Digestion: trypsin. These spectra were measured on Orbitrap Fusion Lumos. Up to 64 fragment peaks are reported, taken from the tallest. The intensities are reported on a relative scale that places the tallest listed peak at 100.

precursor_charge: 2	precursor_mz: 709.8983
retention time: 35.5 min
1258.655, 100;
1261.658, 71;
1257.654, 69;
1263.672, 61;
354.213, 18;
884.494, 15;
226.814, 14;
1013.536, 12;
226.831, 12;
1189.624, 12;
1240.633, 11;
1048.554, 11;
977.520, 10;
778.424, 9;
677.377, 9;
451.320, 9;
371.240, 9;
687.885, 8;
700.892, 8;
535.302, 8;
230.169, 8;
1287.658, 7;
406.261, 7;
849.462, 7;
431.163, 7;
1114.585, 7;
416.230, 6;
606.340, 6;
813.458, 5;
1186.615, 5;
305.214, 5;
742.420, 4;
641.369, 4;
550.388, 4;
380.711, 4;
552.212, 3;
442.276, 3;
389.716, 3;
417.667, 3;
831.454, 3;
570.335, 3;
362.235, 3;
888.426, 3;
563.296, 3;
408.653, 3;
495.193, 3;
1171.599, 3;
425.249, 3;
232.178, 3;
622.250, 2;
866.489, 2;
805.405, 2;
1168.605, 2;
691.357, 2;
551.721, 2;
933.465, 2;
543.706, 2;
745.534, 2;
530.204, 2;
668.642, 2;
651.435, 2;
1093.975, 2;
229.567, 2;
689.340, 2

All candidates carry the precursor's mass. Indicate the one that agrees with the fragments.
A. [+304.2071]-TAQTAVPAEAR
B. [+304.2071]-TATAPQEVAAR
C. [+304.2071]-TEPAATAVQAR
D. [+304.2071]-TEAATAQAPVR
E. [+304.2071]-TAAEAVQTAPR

Candidate D: [+304.2071]-TEAATAQAPVR.

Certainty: 99%
Peaks accounted for: 305.214 = whole tag, 354.213 = y3-NH3+, 371.240 = y3+, 406.261 = b1+, 425.249 = y4-NH3+, 442.276 = y4+, 535.302 = b2+, 570.335 = y5+, 606.340 = b3+, 641.369 = y6+, 677.377 = b4+, 700.892 = parent-H2O++, 742.420 = y7+, 778.424 = b5+, 813.458 = y8+, 831.454 = b6-H2O+, 849.462 = b6+, 866.489 = y9-H2O+, 884.494 = y9+, 977.520 = b7+, 1013.536 = y10+, 1048.554 = b8+